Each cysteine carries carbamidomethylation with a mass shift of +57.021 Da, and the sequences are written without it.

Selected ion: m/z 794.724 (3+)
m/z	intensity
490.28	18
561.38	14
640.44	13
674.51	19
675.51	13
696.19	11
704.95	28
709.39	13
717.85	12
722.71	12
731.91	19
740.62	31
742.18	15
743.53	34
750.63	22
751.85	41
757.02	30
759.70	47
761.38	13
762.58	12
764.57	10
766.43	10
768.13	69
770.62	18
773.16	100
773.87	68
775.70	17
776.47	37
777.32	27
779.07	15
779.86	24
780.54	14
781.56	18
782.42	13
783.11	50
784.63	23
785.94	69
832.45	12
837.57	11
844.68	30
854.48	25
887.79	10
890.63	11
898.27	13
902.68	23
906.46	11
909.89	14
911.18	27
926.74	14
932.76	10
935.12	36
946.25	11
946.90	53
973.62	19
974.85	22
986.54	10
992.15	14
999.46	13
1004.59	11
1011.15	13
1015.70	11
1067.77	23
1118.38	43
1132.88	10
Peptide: [+43.0058]-AANSQGNFDGKFEALDLAELTK (70%) / AANSQGNFDGK[+43.0058]FEALDLAELTK (5%)
The doubt is over which residue is modified.
Neutral mass: 2381.150 Da
Annotation (first sequence): y4 (490.28); y5 (561.38); y6 (674.51); y13++ (717.85); b14++ (740.62); y14++ (775.70); y8 or b17-H2O++ (902.68); b18++ (946.90); y9 (973.62); b21++ (1118.38)

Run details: Sample: Mus musculus. The protein sample was treated with trypsin for digestion. The spectra come from LTQ Orbitrap Elite, and fragmentation was by CID. Fragments were measured at unit resolution, so match them within 0.5 m/z.